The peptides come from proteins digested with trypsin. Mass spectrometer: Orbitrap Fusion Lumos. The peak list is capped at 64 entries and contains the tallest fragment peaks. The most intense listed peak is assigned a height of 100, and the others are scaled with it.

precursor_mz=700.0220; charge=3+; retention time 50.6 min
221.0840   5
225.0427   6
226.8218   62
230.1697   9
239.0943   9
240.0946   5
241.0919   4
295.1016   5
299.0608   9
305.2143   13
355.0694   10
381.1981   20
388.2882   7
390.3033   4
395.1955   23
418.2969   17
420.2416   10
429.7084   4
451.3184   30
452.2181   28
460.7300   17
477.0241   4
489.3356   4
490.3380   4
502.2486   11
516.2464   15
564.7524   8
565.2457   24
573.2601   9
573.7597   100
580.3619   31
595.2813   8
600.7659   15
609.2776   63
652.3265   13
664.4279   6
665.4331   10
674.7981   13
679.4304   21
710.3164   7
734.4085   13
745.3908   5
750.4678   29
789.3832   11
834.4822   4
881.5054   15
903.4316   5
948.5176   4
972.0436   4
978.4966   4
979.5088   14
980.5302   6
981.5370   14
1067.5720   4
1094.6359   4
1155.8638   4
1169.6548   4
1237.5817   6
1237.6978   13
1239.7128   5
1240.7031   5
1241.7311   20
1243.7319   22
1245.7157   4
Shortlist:
* [TMTpro]-W[Dioxidation]EHNQDAMAVEK[TMTpro] - 90%
Mods: a TMTpro tag on the N-terminus, dioxidation on W1 and a TMTpro tag on K12
Chemical formula: C78[13C]14H142N20[15N]4O29S
Calculated monoisotopic mass: 2097.0446 Da
Bond coverage: 10 of 11
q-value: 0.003
Measured neutral mass: 2097.044 Da
Annotated peaks: y1 (451.3184) | y2 (580.3619) | y3 (679.4304) | y4 (750.4678) | y5 (881.5054) | y7 (1067.5720) | b2 (652.3265) | b3 (789.3832) | b3++ (395.1955) | b4 (903.4316) | b4++ (452.2181) | b5++ (516.2464) | b6++ (573.7597) | b7++ (609.2776) | b8++ (674.7981) | b9++ (710.3164) | b6-H2O++ (564.7524) | b6-NH3++ (565.2457) | b7-NH3++ (600.7659) | tag ion (305.2143)